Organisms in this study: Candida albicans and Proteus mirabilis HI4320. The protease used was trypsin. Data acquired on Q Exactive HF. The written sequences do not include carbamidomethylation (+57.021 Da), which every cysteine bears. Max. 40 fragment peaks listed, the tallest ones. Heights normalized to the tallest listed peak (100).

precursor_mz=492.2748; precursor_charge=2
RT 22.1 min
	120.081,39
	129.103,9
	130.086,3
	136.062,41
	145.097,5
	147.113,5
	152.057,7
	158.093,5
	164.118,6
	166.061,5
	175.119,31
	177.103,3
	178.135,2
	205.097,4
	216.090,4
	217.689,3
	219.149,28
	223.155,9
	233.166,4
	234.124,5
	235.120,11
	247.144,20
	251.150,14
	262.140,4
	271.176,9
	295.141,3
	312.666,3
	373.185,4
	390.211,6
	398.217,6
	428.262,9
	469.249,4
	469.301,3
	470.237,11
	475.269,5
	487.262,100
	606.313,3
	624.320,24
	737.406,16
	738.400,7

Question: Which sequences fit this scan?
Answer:
#1 VFLHPSQR: 99%

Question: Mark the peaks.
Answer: 120.081: immonium F; 158.093: y1-NH3; 175.119: y1; 219.149: a2; 223.155: int(LH-CO); 235.120: int(HP); 247.144: b2; 251.150: int(LH); 312.666: y5++; 373.185: y3-NH3; 390.211: y3; 398.217: int(FLH); 469.249: y4-H2O; 470.237: y4-NH3; 487.262: y4; 606.313: y5-H2O; 624.320: y5; 737.406: y6

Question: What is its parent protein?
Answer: DNA 3'-5' helicase (PMI2477, B4EWU4, Proteus mirabilis), residues 248 to 255.

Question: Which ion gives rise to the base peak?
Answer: The m/z 487.262 peak is y4, meaning the last 4 residues (PSQR), charge 1+.

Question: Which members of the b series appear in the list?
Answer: b2.

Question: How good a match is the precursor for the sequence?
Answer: By calculation the m/z is 492.2747, which means an error of +0.2 ppm.